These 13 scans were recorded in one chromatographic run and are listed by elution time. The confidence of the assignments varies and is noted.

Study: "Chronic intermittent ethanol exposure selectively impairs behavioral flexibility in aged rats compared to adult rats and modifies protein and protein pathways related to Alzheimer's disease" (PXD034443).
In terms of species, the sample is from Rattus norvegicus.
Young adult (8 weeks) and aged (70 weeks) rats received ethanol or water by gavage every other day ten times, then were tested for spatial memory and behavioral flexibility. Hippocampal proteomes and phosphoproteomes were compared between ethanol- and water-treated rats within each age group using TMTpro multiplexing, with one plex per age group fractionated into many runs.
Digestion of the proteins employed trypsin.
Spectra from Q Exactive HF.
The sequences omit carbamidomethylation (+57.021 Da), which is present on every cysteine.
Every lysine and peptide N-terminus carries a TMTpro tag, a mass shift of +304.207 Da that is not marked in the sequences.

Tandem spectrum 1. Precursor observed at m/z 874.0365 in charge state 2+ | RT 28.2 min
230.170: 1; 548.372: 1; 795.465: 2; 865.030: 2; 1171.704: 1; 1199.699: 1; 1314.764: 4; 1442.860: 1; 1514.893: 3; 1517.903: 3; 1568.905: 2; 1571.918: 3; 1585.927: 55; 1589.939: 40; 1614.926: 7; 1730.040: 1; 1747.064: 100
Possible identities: {"SELKHAK plus a sodium ion in place of a proton (+21.982 Da), site not determined": "low"}
Fragment annotation: [(865.030, "prec-H2O 2+"), (1747.064, "prec")]

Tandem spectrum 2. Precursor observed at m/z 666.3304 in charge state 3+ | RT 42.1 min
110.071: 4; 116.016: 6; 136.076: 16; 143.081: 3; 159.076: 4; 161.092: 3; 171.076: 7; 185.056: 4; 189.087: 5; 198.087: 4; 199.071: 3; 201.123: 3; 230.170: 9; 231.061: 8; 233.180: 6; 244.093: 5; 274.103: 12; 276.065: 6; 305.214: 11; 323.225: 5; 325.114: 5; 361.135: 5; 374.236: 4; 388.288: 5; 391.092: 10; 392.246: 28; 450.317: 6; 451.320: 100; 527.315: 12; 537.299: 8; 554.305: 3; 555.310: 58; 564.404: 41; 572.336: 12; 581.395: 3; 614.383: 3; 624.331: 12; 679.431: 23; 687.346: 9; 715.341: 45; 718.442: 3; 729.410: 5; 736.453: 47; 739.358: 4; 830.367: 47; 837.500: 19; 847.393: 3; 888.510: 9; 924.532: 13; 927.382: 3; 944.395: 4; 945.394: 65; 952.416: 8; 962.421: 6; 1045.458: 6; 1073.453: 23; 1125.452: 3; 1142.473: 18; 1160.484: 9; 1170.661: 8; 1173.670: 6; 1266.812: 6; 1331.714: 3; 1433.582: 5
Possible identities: {"SYCN[+0.9840]DQSTGDIK": "high"}
Error: -0.5 ppm; Matched intensity: 80%
Fragment annotation: [(451.320, "y1"), (564.404, "y2"), (679.431, "y3"), (736.453, "y4"), (837.500, "y5"), (924.532, "y6"), (392.246, "b1"), (555.310, "b2"), (715.341, "b3"), (830.367, "b4"), (945.394, "b5"), (1073.453, "b6"), (1160.484, "b7"), (1433.582, "b10"), (718.442, "y4-H2O"), (537.299, "b2-H2O"), (927.382, "b5-H2O"), (1142.473, "b7-H2O"), (527.315, "a2"), (687.346, "a3"), (1045.458, "a6"), (159.076, "internal-TG"), (161.092, "internal-ST-CO"), (171.076, "internal-ST-H2O"), (189.087, "internal-ST"), (231.061, "internal-N[+0.9840]D"), (244.093, "internal-DQ"), (274.103, "internal-TGD"), (276.065, "internal-CN[+0.9840]"), (361.135, "internal-STGD"), (391.092, "internal-CN[+0.9840]D"), (136.076, "immonium Y"), (305.214, "whole tag")]

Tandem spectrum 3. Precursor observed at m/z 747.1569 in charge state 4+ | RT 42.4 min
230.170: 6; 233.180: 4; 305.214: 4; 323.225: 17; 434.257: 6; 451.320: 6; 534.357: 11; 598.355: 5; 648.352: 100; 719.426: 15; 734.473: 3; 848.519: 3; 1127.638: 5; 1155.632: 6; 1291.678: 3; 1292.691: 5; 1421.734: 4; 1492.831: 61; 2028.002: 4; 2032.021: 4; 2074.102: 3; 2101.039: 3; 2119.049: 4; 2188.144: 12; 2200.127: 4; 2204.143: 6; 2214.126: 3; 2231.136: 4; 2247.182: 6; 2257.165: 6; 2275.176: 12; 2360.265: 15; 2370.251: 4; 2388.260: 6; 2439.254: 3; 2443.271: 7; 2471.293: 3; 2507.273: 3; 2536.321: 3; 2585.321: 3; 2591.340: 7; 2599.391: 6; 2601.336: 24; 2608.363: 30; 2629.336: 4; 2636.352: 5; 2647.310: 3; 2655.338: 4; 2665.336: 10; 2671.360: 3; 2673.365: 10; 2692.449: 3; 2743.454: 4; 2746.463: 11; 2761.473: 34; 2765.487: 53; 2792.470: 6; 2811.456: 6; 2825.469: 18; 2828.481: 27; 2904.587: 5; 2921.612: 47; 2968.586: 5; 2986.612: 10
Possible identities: {"EVFDDGKYVYLVTDLM[+15.9949]K with a sodium ion in place of a proton (+21.982 Da) (unlocalised)": "low"}
Fragment annotation: [(451.320, "y1"), (598.355, "y2"), (434.257, "b1"), (2275.176, "b14"), (2388.260, "b15"), (534.357, "y2-CH4SO"), (2257.165, "b14-H2O"), (2370.251, "b15-H2O"), (2471.293, "b16-CH4SO"), (2247.182, "a14"), (2360.265, "a15"), (305.214, "whole tag")]

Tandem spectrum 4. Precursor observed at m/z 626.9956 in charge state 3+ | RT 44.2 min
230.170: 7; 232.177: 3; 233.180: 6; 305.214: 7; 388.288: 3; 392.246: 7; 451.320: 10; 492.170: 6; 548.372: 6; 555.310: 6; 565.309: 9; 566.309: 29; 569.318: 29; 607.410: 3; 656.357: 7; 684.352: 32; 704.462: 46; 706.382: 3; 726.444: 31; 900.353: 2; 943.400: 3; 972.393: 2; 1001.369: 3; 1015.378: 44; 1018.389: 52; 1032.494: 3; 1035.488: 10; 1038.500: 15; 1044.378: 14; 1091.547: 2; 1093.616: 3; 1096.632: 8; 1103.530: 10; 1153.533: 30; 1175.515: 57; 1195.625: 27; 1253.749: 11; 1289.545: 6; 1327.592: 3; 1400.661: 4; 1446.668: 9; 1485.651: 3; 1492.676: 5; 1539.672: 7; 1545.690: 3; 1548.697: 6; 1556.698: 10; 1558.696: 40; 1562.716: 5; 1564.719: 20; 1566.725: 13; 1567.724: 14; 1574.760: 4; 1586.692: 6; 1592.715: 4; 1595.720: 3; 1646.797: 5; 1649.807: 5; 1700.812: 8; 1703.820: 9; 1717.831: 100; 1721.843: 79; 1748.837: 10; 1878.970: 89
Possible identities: {"SYEPQEDPGVK and a sodium ion in place of a proton (+21.982 Da), position not fixed by the fragments": "fairly high"}
Protein's organism: Rattus norvegicus
Fragment annotation: [(451.320, "y1"), (607.410, "y3"), (704.462, "y4"), (1195.625, "y8"), (392.246, "b1"), (555.310, "b2"), (684.352, "b3"), (1038.500, "b6"), (1175.515, "b7"), (656.357, "a3"), (1878.970, "prec"), (492.170, "internal-PQED[+21.9819]"), (305.214, "whole tag")]

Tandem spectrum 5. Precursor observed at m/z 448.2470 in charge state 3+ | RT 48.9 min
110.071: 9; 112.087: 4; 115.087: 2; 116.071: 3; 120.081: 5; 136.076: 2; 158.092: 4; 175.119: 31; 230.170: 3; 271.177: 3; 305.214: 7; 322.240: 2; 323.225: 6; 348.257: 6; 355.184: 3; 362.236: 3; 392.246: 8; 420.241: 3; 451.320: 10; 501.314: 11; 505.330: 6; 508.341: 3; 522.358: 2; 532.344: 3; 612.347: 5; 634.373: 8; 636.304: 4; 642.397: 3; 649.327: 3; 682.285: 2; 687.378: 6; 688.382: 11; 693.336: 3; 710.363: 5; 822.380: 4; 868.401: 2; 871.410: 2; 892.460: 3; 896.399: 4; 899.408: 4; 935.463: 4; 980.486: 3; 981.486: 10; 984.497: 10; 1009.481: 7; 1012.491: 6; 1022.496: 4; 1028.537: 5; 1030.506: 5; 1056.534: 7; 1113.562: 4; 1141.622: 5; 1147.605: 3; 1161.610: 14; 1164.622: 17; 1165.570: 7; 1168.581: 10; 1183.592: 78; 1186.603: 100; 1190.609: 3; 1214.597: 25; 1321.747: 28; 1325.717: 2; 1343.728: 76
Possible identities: {"SLEGEAAALR plus a sodium ion in place of a proton (+21.982 Da), site not determined": "low"}
Fragment annotation: [(175.119, "y1"), (501.314, "y5"), (355.184, "y7 2+"), (392.246, "b1"), (505.330, "b2"), (634.373, "b3"), (984.497, "b7"), (158.092, "y1-NH3"), (271.177, "y2-NH3"), (112.087, "immonium R-NH3"), (305.214, "whole tag")]

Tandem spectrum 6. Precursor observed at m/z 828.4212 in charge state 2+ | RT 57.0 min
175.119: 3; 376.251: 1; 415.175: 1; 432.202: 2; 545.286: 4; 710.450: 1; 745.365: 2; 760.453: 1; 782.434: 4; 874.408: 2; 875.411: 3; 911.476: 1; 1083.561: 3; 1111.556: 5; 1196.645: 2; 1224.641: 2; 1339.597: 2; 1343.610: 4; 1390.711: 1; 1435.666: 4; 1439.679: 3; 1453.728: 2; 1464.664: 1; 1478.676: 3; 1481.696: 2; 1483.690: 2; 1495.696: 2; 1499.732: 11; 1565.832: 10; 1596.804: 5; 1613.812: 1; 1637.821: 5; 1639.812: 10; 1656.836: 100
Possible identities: {"ALVGDEAELPCR and a sodium ion in place of a proton (+21.982 Da), position not fixed by the fragments": "low"}
Fragment annotation: [(175.119, "y1"), (432.202, "y3"), (545.286, "y4"), (745.365, "y6"), (874.408, "y7"), (376.251, "b1"), (782.434, "b5"), (911.476, "b6"), (1111.556, "b8"), (1224.641, "b9"), (415.175, "y3-NH3"), (1083.561, "a8"), (1196.645, "a9")]

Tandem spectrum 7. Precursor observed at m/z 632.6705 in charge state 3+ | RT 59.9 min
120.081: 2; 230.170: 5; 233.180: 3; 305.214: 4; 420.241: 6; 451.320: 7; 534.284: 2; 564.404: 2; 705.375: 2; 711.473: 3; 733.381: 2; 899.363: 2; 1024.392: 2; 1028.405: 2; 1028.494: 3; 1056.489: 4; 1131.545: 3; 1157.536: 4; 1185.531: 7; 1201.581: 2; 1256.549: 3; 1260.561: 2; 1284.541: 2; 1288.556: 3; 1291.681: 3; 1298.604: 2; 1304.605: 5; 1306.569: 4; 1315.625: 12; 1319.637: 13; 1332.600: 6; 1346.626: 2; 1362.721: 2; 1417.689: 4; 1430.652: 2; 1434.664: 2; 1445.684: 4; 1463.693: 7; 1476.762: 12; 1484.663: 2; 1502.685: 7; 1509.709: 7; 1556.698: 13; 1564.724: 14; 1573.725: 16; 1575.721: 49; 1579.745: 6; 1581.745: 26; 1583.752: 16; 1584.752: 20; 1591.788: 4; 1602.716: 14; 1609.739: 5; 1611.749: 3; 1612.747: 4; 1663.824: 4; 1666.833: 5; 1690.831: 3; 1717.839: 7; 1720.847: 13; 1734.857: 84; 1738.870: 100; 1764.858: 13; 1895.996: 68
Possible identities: {"DNAGAATEEFIK with a sodium ion in place of a proton (+21.982 Da); the site is not settled": "low"}
Fragment annotation: [(451.320, "y1"), (564.404, "y2"), (711.473, "y3"), (1291.681, "y9"), (1362.721, "y10"), (1476.762, "y11"), (420.241, "b1"), (534.284, "b2"), (733.381, "b5"), (1185.531, "b9"), (1332.600, "b10"), (1445.684, "b11"), (1157.536, "a9"), (1304.605, "a10"), (1417.689, "a11"), (1895.996, "prec"), (120.081, "immonium F"), (305.214, "whole tag")]

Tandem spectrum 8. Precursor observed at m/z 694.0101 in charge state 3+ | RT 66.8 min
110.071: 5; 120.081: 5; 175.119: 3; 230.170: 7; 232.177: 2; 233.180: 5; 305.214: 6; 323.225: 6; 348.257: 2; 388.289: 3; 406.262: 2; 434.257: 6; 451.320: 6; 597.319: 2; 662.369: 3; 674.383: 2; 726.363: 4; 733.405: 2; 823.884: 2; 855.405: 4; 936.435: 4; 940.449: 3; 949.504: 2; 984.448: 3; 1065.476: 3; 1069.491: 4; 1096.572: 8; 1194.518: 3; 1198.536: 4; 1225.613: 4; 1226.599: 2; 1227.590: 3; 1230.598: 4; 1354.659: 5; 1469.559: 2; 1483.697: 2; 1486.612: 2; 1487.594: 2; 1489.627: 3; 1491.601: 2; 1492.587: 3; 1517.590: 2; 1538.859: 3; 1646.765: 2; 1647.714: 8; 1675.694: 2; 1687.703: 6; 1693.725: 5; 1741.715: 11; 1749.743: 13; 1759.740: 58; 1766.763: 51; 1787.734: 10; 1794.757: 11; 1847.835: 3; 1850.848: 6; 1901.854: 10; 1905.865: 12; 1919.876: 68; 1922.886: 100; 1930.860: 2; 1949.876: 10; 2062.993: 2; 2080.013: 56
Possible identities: not identified

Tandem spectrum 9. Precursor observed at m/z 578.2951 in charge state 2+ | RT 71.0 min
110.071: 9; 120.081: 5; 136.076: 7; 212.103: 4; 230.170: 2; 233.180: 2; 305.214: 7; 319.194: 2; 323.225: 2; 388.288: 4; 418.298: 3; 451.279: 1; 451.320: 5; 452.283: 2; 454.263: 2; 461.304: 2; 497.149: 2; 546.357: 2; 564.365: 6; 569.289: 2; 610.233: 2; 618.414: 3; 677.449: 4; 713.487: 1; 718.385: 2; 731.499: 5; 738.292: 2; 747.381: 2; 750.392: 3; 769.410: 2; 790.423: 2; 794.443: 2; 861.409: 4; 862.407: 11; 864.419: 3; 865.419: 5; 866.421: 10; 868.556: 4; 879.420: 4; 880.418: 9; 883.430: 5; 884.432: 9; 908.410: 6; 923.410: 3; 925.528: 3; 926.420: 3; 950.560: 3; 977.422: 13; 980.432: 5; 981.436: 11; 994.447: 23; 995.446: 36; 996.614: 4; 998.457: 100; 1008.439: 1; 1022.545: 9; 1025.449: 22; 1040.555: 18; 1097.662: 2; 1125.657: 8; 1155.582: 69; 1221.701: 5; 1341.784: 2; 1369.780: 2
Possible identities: {"IQLPEDD plus a sodium ion in place of a proton (+21.982 Da), site not determined": "low"}
Fragment annotation: [(497.149, "y4"), (610.233, "y5"), (738.292, "y6"), (418.298, "b1"), (546.357, "b2"), (1022.545, "b6"), (569.289, "prec-H2O 2+"), (1155.582, "prec"), (305.214, "whole tag")]

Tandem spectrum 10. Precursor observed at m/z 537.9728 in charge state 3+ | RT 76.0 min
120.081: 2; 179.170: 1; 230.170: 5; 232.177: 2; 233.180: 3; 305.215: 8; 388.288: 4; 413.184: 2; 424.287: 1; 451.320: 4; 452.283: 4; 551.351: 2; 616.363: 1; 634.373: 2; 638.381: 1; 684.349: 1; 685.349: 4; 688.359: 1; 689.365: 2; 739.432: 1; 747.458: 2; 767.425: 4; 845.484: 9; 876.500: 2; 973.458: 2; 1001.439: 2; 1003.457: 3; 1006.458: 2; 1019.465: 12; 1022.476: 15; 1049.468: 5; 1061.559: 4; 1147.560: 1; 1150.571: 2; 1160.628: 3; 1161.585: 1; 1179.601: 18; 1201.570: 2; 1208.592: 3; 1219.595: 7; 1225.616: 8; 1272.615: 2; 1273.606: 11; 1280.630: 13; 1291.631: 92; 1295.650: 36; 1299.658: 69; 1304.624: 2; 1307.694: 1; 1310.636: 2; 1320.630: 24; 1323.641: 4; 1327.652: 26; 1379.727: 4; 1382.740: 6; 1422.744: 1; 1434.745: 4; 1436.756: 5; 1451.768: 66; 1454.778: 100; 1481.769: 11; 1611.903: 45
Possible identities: unassigned

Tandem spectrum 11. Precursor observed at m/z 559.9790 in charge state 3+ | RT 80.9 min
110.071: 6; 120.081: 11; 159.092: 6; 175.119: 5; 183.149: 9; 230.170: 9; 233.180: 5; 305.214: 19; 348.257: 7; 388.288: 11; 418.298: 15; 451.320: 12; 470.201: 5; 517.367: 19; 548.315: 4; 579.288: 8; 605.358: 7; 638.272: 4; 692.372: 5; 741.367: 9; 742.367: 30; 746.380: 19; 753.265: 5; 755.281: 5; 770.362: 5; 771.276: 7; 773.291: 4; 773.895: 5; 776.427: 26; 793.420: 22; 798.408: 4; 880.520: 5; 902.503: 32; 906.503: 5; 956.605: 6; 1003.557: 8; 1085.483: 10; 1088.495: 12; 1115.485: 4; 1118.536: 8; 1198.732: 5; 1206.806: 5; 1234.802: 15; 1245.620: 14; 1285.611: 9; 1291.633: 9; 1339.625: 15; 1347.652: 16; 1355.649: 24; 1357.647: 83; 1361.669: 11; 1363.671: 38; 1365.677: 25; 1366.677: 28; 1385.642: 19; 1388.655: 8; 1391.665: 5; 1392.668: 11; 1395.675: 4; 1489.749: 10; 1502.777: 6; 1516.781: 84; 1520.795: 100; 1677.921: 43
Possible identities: none found

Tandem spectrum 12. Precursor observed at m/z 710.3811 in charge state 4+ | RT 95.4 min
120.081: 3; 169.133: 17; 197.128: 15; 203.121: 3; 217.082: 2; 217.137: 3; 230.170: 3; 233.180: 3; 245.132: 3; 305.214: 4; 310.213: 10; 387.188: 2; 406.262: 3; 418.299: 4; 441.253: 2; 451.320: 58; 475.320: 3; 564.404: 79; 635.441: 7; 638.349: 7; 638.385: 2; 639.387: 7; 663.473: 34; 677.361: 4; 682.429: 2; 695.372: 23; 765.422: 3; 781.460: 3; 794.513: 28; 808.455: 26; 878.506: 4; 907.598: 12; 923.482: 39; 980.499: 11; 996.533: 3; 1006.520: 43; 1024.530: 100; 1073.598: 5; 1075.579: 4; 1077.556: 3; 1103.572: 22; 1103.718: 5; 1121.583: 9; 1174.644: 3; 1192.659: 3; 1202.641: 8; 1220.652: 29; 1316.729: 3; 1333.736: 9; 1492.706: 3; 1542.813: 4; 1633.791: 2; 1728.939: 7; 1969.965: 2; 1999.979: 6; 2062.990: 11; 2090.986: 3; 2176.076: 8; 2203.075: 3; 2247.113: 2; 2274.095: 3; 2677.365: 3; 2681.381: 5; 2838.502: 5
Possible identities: {"LGYAGNTEPQFIIPSCIAIK with a calcium ion in place of two protons (+37.947 Da); the site is not settled": "low"}
Fragment annotation: [(451.320, "y1"), (564.404, "y2"), (635.441, "y3"), (418.299, "b1"), (475.320, "b2"), (638.385, "b3"), (1633.791, "b12"), (2090.986, "b16"), (2062.990, "a16"), (2838.502, "prec"), (120.081, "immonium F"), (305.214, "whole tag")]

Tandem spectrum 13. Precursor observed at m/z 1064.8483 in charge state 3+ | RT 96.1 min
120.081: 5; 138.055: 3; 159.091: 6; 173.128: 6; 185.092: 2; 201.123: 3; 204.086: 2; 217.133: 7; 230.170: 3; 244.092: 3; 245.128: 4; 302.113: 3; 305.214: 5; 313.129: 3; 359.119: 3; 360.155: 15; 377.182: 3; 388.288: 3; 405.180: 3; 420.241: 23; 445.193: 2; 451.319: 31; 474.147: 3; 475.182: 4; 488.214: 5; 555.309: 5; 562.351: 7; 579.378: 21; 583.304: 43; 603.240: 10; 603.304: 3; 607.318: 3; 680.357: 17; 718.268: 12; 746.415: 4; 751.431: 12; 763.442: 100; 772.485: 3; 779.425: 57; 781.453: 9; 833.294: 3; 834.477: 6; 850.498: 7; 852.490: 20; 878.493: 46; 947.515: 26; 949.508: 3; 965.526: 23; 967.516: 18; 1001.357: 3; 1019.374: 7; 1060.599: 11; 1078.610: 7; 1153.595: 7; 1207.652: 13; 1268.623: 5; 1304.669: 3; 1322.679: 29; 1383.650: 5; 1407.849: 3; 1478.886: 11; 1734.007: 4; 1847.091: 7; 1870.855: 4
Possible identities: {"DYPVVSIEDPFDQDDWDAW[+15.9949]QK": "fairly high"}
Error: +0.3 ppm; Matched intensity: 90%
Fragment annotation: [(451.319, "y1"), (579.378, "y2"), (781.453, "y3"), (852.490, "y4"), (967.516, "y5"), (1153.595, "y6"), (1268.623, "y7"), (1383.650, "y8"), (1870.855, "y12"), (420.241, "b1"), (583.304, "b2"), (680.357, "b3"), (779.425, "b4"), (878.493, "b5"), (965.526, "b6"), (1078.610, "b7"), (1207.652, "b8"), (1322.679, "b9"), (562.351, "y2-NH3"), (763.442, "y3-H2O"), (834.477, "y4-H2O"), (949.508, "y5-H2O"), (947.515, "b6-H2O"), (1060.599, "b7-H2O"), (1304.669, "b9-H2O"), (555.309, "a2"), (751.431, "a4"), (850.498, "a5"), (173.128, "internal-SI-CO"), (201.123, "internal-SI"), (217.133, "internal-PF-CO"), (244.092, "internal-DQ"), (245.128, "internal-PF"), (302.113, "internal-DW"), (359.119, "internal-DQD"), (360.155, "internal-DPF"), (445.193, "internal-SIED"), (474.147, "internal-DQDD"), (475.182, "internal-DPFD"), (488.214, "internal-PFDQ"), (603.240, "internal-PFDQD"), (718.268, "internal-PFDQDD"), (120.081, "immonium F"), (159.091, "immonium W"), (305.214, "whole tag")]